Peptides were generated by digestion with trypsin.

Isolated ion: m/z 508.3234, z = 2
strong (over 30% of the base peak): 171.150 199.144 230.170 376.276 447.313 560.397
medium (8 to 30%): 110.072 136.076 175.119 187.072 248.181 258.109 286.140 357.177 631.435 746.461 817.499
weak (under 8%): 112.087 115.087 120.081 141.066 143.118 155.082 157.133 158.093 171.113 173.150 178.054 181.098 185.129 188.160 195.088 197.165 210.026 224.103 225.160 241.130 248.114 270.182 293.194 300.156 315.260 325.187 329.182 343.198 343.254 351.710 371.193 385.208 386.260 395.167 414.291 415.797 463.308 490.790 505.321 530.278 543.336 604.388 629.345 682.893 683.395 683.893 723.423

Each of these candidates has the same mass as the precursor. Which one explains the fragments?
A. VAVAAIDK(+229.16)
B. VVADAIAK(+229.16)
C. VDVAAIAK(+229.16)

Choice B (VVADAIAK(+229.16)).

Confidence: confident
Annotation: y1 = 376.276, y2 = 447.313, y3 = 560.397, y4 = 631.435, y5 = 746.461, y6 = 817.499, b2 = 199.144, b3 = 270.182, b4 = 385.208, a2 = 171.150, int VA-CO = 143.118, int AI-CO = 157.133, int VA = 171.113, int AI = 185.129, int AD = 187.072, int ADA = 258.109, int VAD = 286.140, int DAI = 300.156, int VADA = 357.177, int ADAI = 371.193, tag ion = 230.170